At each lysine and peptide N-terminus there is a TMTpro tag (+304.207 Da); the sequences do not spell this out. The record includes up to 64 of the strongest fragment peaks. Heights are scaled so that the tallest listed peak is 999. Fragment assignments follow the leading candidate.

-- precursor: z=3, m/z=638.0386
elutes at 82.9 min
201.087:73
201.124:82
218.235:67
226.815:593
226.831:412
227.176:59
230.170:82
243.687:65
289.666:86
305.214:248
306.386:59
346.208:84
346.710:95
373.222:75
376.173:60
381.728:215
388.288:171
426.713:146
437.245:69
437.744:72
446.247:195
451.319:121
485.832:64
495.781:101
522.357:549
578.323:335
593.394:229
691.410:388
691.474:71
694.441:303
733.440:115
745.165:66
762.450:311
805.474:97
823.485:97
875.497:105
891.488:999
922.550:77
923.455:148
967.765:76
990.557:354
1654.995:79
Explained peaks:
* 522.357 = y2 +KA
* 593.394 = y3 +A
* 694.441 = y4 +T
* 823.485 = y5 +E
* 922.550 = y6 +V
* 578.323 = b2 +W[Oxidation]A
* 691.410 = b3 +L
* 762.450 = b4 +A
* 891.488 = b5 +E
* 990.557 = b6 +V
* 805.474 = y5-H2O
* 201.087 = AE internal
* 305.214 = tag ion
ID: W[Oxidation]ALAEVVETAKA
Assignment confidence: more likely than not
Neutral mass: 1911.094 Da

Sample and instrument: enzyme=trypsin. Instrument | Orbitrap Fusion Lumos.